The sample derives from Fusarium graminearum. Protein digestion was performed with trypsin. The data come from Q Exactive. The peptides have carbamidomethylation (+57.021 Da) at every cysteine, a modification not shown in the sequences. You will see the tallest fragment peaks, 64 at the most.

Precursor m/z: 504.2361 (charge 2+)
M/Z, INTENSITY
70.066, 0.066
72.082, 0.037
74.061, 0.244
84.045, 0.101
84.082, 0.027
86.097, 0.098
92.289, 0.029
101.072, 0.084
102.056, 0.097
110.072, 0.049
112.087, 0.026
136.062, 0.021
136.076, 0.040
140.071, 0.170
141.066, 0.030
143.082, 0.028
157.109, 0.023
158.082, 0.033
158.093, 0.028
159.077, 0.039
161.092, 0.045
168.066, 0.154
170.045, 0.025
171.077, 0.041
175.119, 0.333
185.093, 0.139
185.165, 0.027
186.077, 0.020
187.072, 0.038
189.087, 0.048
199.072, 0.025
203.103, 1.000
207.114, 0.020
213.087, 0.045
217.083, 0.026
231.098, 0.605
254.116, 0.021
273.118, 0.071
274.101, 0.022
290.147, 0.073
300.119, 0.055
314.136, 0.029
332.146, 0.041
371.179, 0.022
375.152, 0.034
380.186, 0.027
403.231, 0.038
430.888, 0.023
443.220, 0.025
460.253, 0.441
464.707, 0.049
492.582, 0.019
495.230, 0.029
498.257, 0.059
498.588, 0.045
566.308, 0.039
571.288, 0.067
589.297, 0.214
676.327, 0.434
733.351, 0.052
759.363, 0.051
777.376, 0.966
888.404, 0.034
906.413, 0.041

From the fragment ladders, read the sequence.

Taking the precursor at m/z 504.2361 with its charge of 2+, we get a neutral mass of 1006.458 Da.

y ladder (C-terminus first), start = water + proton (19.018):
y1 175.119: +156.101 = R
y2 290.147: +115.028 = D
y3 403.231: +113.084 = L/I
y4 460.253: +57.022 = G
y5 589.297: +129.044 = E
y6 676.327: +87.030 = S
y7 777.376: +101.049 = T
y8 906.413: +129.037 = E
Step from the final y ion to the whole peptide (MH+): 101.05 = T

b ions in order from the N-terminus, measured from a proton (1.007):
b2 231.098: +230.091 = tentatively E + T, or M + V, order unknown
b3 332.146: +101.048 = T

TETSEGIDR matches; calculated mass 1006.457 Da. The ladders do not distinguish L from I.

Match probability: 0.99
Peak annotations: 203.103 is a2; 777.376 is y7; 231.098 is b2; 460.253 is y4; 676.327 is y6; 175.119 is y1; 74.061 is a1; 589.297 is y5; 84.045 is immonium E-H2O; 86.097 is immonium L/I; 102.056 is immonium E; 290.147 is y2; 273.118 is y2-NH3; 571.288 is y5-H2O; 759.363 is y7-H2O; 189.087 is int TS; 161.092 is int TS-CO; 213.087 is b2-H2O; 332.146 is b3; 906.413 is y8; 171.077 is int TS-H2O; 159.077 is int EG-CO; 187.072 is int EG; 403.231 is y3; 888.404 is y8-H2O; 375.152 is int TSEG; 314.136 is b3-H2O; 495.230 is p-H2O(2+); 158.093 is y1-NH3; 380.186 is y7-H2O(2+); 217.083 is int SE; 112.087 is immonium R-NH3; 199.072 is int SE-H2O; 157.109 is y1-H2O